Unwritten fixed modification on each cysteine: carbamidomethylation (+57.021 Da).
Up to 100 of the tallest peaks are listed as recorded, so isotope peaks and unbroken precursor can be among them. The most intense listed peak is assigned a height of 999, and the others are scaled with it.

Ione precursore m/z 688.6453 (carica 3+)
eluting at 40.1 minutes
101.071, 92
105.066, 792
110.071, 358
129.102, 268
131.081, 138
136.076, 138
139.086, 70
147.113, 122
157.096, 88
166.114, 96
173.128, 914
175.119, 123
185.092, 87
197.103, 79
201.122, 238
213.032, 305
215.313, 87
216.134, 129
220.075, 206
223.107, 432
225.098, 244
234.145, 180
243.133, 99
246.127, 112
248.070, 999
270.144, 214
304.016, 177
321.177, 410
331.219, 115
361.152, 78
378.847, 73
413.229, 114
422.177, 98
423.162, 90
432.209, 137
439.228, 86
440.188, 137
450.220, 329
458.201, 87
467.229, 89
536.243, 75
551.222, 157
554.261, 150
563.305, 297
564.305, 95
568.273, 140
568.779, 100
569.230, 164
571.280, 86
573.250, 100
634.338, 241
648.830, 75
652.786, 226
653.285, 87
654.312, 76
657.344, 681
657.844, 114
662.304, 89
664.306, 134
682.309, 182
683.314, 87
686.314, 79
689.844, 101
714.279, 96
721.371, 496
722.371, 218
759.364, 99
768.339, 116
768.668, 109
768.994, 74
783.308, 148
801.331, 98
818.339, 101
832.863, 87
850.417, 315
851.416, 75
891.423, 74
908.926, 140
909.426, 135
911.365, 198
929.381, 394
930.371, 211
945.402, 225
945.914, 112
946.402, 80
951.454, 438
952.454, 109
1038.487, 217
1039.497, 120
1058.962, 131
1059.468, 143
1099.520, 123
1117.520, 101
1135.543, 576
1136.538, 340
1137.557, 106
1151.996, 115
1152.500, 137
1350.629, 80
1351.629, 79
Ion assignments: 147.113 y1+, 234.145 y2+, 321.177 y3+, 450.220 y4+, 563.305 y5+, 634.338 y6+, 721.371 y7+, 850.417 y8+, 951.454 y9+, 1038.487 y10+, 1135.543 y11+, 568.273 y11++, 1350.629 y13+, 908.926 y17++, 248.070 b2+, 361.152 b3+, 714.279 b6+, 801.331 b7+, 929.381 b8+, 129.102 y1-H2O+, 216.134 y2-H2O+, 432.209 y4-H2O+, 467.229 y9-H2O++, 1117.520 y11-H2O+, 783.308 b7-H2O+, 911.365 b8-H2O+, 220.075 a2+, 157.096 internal PS-CO, 185.092 internal PS, 197.103 internal SH-CO, 225.098 internal SH, 243.133 internal IE, 440.188 internal SHSQ, 573.250 internal PSTESA, 101.071 immonium Q, 110.071 immonium H, 564.305 y5+ iso1, 568.779 y11++ iso1, 722.371 y7+ iso1, 851.416 y8+ iso1, 909.426 y17++ iso1, 952.454 y9+ iso1, 1039.497 y10+ iso1, 1136.538 y11+ iso1, 1351.629 y13+ iso1
Best match: SCIESHSQPSTESAIESSK
Posterior probability: 0.99
PTMs: only the fixed ones; Elemental formula: C82H134N24O36S; Matched intensity: 51%; Protein's organism: Helicobacter cinaedi; Neutral mass: 2062.914 Da

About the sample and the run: Material from Helicobacter cinaedi CCUG 18818 = ATCC BAA-847 was analysed. Proteome of Helicobacter cinaedi strain BAA-847 was profiled under standard culture conditions and after 24 h infection of M1-type macrophages derived from donor blood, to find proteins linked to pathogenicity and foam cell formation. Experimental condition: strain: ATCC BAA-847. The digest was prepared with trypsin. Spectra from Q Exactive HF.